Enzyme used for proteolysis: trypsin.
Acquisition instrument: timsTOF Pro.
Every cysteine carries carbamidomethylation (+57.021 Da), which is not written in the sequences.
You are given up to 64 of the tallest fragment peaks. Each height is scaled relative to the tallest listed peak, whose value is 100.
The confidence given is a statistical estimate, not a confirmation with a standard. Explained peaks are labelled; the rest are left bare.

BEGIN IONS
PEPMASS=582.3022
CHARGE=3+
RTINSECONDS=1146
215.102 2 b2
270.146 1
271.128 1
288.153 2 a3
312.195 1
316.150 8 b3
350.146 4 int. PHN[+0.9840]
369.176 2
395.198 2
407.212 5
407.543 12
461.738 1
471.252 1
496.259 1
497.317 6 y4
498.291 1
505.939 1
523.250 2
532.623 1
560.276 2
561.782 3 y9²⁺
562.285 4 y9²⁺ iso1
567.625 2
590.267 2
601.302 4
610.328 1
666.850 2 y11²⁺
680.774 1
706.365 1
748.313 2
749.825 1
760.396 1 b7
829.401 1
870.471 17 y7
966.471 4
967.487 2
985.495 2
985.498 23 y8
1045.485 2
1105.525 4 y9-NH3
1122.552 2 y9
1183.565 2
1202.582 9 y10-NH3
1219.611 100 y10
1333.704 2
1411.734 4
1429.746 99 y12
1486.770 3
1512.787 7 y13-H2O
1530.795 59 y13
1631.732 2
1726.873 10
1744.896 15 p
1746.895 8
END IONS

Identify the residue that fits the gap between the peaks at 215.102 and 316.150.
The gap is 101.048, which matches threonine (T), residue mass 101.048.

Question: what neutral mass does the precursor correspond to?
In daltons, 1743.885, from (m/z − 1.00728) × 3.

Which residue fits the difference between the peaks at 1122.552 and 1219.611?
The spacing comes out at 97.059. That corresponds to proline (P), residue mass 97.053.

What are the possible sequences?
1. DVTPIPHN[+0.9840]GCRPPKR (secure)

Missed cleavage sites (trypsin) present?
1, namely after K14.

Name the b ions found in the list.
b2, b3 and b7.

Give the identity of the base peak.
You are looking at y10 at m/z 1219.611, which corresponds to the last 10 residues (PHNGCRPPKR), charge 1+.

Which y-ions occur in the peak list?
y4, y7, y8, y9, y10, y11, y12 and y13.